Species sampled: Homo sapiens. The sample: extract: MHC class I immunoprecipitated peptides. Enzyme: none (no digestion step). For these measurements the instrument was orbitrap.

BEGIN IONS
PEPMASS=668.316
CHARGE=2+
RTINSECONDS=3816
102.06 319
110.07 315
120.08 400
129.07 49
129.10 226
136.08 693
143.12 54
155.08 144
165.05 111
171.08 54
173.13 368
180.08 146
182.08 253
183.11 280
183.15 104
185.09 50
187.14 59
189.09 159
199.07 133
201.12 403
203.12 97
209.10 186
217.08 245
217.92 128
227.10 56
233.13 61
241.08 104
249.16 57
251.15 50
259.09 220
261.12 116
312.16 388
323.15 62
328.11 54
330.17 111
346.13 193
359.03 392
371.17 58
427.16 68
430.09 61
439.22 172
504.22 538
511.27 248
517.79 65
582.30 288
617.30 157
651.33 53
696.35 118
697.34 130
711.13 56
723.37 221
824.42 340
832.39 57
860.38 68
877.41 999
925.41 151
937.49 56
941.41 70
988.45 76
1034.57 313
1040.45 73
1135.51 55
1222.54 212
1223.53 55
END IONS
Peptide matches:
* LSEEPYIHANY 99%
Monoisotopic mass: 1334.6143 Da | Share of listed intensity explained: 67% | From protein: DNA topoisomerase 2-binding protein 1 (TOPBP1, Q92547) | Precursor neutral mass: 1334.617 Da | Stretches of unproven order: P5-Y6, H8-N10
Peaks accounted for: 102.06 Imm-E; 110.07 Imm-H; 136.08 Imm-Y; 173.13 a2; 182.08 y1; 183.11 b2-H2O; 189.09 int SE-CO; 199.07 int SE-H2O; 201.12 b2; 209.10 int HA; 217.08 int SE; 227.10 int EP; 233.13 int PY-CO; 241.08 int EE-H2O; 251.15 int IH; 259.09 int EE; 261.12 int PY; 312.16 b3-H2O; 323.15 int HAN; 328.11 int SEE-H2O; 330.17 b3; 346.13 int SEE; 439.22 y7²⁺; 504.22 y4; 511.27 int PYIH; 582.30 int PYIHA; 617.30 y5; 696.35 int PYIHAN; 832.39 b7; 860.38 y7-NH3; 877.41 y7; 988.45 y8-H2O; 1135.51 y9; 1222.54 y10